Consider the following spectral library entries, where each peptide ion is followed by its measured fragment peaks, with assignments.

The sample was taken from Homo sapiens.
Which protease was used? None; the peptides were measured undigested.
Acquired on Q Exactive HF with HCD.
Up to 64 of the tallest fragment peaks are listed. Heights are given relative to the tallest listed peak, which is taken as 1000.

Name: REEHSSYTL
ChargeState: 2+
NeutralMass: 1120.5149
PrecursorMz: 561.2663
x: [84.045,84.082,86.097,110.072,115.087,116.071,120.081,129.103,132.102,136.076,159.077,169.097,186.088,187.071,199.108,212.140,212.195,213.124,215.140,217.083,226.119,226.156,230.150,233.150,260.197,265.119,276.631,283.140,299.150,301.161,302.135,304.151,311.143,320.146,321.157,345.653,349.151,349.665,354.657,361.245,363.663,415.194,418.209,422.192,427.186,431.197,436.189,445.193,446.206,472.717,481.721,486.713,495.719,501.020,516.045,525.269,529.301,543.279,552.256,639.287,708.310,726.318,861.389,889.381]
h: [19,111,59,19,19,29,30,293,27,118,19,17,16,14,15,22,49,1000,21,18,13,19,81,82,22,18,26,17,14,20,19,32,26,42,69,36,19,20,174,40,99,22,55,40,13,96,70,42,33,15,19,114,29,26,30,23,21,29,83,27,17,51,43,55]
annotation: ["imm E-18",null,"imm L/I","imm H",null,null,null,null,"y1","imm Y",null,null,null,null,null,null,null,null,"y2-18",null,null,null,null,"y2",null,null,"b4^2+",null,null,null,null,null,"b5-18^2+","b5^2+",null,null,null,null,"b6-18^2+",null,"b6^2+","b3",null,null,null,null,"b7-18^2+","b7^2+",null,null,null,"b8-18^2+","b8^2+",null,null,null,null,null,"b4","b5","b6-18","b6","a7","b7"]
Estimated confidence: near certain, 99%